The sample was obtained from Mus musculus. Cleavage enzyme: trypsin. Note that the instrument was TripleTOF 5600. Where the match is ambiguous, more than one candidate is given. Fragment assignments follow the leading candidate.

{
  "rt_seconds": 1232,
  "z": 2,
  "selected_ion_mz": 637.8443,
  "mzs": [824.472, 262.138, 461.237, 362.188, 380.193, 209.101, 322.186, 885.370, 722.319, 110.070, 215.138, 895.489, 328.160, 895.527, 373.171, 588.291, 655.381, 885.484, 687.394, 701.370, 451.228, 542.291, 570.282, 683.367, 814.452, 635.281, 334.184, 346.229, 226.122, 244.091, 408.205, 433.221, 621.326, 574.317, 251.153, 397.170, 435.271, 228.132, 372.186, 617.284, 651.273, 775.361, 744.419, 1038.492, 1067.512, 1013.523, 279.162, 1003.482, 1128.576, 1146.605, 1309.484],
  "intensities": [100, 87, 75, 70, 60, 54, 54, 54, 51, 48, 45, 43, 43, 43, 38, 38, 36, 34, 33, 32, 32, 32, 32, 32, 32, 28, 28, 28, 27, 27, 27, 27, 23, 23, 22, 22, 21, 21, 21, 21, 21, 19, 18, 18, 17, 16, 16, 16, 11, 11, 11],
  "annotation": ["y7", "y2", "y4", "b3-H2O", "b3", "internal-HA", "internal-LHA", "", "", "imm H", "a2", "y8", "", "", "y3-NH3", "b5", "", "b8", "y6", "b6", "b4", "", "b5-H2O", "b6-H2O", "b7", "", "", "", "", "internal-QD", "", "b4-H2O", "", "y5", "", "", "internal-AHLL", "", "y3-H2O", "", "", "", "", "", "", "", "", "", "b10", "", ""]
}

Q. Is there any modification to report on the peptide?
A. No modification to report.

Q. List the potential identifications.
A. ELHAHLLAQDK (confident)

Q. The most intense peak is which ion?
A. Ion y7 is the peak at m/z 824.472: the last 7 residues (HLLAQDK), charge 1+.

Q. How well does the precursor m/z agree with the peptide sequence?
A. The m/z calculates to 637.8462, so the error is -3.0 ppm.

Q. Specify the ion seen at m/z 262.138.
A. The peak at m/z 262.138 belongs to y2, i.e. the last 2 residues (DK), charge 1+.